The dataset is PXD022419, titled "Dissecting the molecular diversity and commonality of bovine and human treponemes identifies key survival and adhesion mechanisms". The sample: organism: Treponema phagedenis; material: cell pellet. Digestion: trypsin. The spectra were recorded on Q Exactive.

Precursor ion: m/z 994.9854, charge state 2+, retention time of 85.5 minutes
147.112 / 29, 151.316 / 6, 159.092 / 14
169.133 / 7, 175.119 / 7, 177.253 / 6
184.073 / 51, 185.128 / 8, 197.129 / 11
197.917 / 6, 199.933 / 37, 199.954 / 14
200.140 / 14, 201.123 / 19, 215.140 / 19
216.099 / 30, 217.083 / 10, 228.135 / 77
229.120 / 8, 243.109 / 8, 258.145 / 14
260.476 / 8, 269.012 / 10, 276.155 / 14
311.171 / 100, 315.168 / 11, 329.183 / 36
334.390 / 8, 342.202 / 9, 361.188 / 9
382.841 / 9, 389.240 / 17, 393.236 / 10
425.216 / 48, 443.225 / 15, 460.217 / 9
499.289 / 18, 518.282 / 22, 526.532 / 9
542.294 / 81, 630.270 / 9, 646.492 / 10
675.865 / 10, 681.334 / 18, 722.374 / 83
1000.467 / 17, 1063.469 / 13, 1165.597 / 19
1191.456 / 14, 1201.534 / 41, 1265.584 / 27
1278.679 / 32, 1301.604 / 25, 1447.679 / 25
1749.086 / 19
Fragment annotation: 147.112 [y1+ +K]; 276.155 [y2+ +E]; 389.240 [y3+ +L]; 518.282 [y4+ +E]; 722.374 [y6+ +GF]; 1000.467 [y8+ +YD]; 1201.534 [y10+ +NS]; 1447.679 [y12+ +FV]; 228.135 [b2+ +[Carbamyl]-AL]; 329.183 [b3+ +T]; 443.225 [b4+ +N]; 542.294 [b5+ +V]; 258.145 [y2-H2O+]; 311.171 [b3-H2O+]; 425.216 [b4-H2O+]; 200.140 [a2+]; 197.129 [int LT-H2O]; 215.140 [int LT]; 216.099 [int TN]; 315.168 [int TNV]; 361.188 [int NVF]
Matches:
1. [Carbamyl]-ALTNVFVNSYDGFELEK, probability 0.90
Molecular formula: C90H133N21O30; Precursor mass error: +1.8 ppm; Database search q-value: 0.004; Neutral mass: 1987.956 Da; Residues whose order the peaks leave open: A1-L2, F6-V7, N8-S9, Y10-D11, G12-F13